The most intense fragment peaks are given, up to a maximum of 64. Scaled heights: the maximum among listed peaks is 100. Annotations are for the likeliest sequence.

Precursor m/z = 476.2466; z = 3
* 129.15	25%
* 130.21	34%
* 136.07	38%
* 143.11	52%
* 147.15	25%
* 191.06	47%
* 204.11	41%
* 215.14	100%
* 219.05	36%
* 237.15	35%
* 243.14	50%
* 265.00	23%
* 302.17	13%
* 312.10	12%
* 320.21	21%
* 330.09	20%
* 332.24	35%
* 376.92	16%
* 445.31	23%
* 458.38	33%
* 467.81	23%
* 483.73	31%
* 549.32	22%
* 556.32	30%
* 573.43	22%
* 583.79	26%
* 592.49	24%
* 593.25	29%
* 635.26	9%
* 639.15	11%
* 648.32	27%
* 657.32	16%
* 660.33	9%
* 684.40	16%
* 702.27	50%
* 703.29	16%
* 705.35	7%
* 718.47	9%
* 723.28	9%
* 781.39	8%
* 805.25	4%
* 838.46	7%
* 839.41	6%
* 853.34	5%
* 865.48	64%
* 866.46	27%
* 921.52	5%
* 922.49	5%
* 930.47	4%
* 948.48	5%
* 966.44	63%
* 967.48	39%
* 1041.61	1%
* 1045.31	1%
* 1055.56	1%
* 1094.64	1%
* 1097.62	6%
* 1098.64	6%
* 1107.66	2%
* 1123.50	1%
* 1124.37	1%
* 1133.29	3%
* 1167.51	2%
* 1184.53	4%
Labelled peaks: 147.15 [y(1) +K], 332.24 [y(2) +K[Carbamidomethyl]], 445.31 [y(3) +L], 573.43 [y(4) +Q], 865.48 [y(6) +YE], 966.44 [y(7) +T], 483.73 [y(7)++], 1097.62 [y(8) +M], 549.32 [y(8)++], 1184.53 [y(9) +S], 593.25 [y(9)++], 657.32 [y(10)++ +E], 243.14 [b(2) +LE], 330.09 [b(3) +S], 129.15 [y(1)-H2O], 556.32 [y(4)-NH3], 684.40 [y(5)-H2O], 948.48 [y(7)-H2O], 583.79 [y(9)-H2O++], 648.32 [y(10)-H2O++], 312.10 [b(3)-H2O], 215.14 [a(2)], 302.17 [a(3)], 136.07 [immonium Y], 866.46 [y(6) M+1], 967.48 [y(7) M+1]
Interpretation: LESMTYEQLK[Carbamidomethyl]K (prob. 0.75)
Precursor neutral mass: 1425.718 Da

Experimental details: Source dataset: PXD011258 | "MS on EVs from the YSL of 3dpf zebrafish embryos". The biological source of the sample is Danio rerio. The digestion used trypsin. Run on LTQ Orbitrap, fragmented with HCD. Low-resolution MS/MS; allow 0.5 m/z on fragment masses.